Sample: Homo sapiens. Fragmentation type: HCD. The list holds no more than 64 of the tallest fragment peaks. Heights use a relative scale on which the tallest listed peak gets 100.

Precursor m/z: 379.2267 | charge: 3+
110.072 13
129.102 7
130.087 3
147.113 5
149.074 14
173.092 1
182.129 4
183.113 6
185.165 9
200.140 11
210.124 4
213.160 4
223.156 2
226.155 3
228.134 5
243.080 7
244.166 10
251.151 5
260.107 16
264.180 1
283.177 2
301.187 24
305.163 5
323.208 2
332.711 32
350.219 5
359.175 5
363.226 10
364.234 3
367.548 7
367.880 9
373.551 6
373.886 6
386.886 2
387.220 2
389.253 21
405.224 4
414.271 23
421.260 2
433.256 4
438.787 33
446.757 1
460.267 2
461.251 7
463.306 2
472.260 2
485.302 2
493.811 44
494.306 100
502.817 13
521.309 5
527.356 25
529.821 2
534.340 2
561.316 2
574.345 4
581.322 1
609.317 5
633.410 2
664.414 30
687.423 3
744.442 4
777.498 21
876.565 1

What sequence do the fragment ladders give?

Precursor (3+) at m/z 379.2267: neutral mass 1134.658 Da.

y ladder, starting at 19.018 for water plus a proton, read from the C-terminus:
y1 147.113: +128.095 = K
y2 244.166: +97.053 = P
y3 301.187: +57.021 = G
y4 414.271: +113.084 = L/I
y5 527.356: +113.085 = L/I
y6 664.414: +137.058 = H
y7 777.498: +113.084 = L/I
y8 876.565: +99.067 = V
End of the y ladder to MH+: 259.10 = a gap that may be C(+57.02) + V, or M + Q (this step gives no order)

b ions read from the N-terminal end; the starting point is a proton (1.007):
b2 260.107: +259.100 = a gap that may be C(+57.02) + V, or M + Q (this step gives no order)
b3 359.175: +99.068 = V
b4 472.260: +113.085 = L/I
b5 609.317: +137.057 = H

So far the sequence reads (259.100 Da)VLHLLGPK, with masses in place of the unread parts. L = Leu or Ile.

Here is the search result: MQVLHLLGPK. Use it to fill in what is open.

MQ weighs 259.099, for the gap of 259.100.
The peptide's calculated mass is 1134.658 Da.

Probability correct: 0.99
Marked peaks: imm. H 110.072 | y1-H2O+ 129.102 | y1-NH3+ 130.087 | y1+ 147.113 | internal-VL-CO 185.165 | internal-QV-CO 200.140 | internal-VL 213.160 | internal-LH-CO 223.156 | y2-H2O+ 226.155 | internal-QV 228.134 | b2-NH3+ 243.080 | y2+ 244.166 | internal-LH 251.151 | b2+ 260.107 | y5++ 264.180 | y3-H2O+ 283.177 | y3+ 301.187 | b5++ 305.163 | y6++ 332.711 | internal-VLH 350.219 | b3+ 359.175 | internal-LHL 364.234 | prec-NH3+++ 373.551 | prec-NH3+++ M+1 373.886 | y7++ 389.253 | y4+ 414.271 | y8++ 438.787 | b8++ 446.757 | internal-VLHL 463.306 | b4+ 472.260 | y9-NH3++ 494.306 | y9++ 502.817 | y5+ 527.356 | a5+ 581.322 | b5+ 609.317 | y6+ 664.414 | y7+ 777.498 | y8+ 876.565